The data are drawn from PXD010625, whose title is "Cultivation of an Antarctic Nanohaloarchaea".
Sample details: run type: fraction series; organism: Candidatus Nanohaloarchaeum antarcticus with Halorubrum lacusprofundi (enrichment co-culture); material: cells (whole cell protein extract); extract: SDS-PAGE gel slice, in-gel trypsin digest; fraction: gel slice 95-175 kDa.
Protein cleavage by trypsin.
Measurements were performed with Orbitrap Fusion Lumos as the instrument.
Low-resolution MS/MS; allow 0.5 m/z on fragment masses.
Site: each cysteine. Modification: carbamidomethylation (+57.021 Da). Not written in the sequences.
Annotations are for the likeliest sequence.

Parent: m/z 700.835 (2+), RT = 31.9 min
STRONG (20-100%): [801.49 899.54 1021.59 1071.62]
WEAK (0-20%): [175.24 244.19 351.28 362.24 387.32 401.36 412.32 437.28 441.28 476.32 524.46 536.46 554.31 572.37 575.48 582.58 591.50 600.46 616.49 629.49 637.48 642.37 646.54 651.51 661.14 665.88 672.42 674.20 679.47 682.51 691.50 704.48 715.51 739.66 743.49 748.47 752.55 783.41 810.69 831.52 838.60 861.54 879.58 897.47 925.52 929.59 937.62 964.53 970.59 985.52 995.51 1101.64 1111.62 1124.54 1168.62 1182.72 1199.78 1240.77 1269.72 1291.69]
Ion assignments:
y1 +R: 175.24
y5: 591.50
y6 +I: 704.48
y7 +P: 801.49
y7^2: 401.36
y8 +Y: 964.53
y9 +G: 1021.59
y10 +F: 1168.62
y11 +T: 1269.72
b4: 437.28
b5 +Y: 600.46
b8 +PIS: 897.47
y7-18: 783.41
b3-18: 362.24
a5: 572.37
Rank 1: MTFGYPISNNTR
Confidence: secure
Formula: C61H93N17O19S
Monoisotopic mass: 1399.6554 Da
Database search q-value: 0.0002
Observed mass: 1399.655 Da
Stretches of unproven order: N9-T11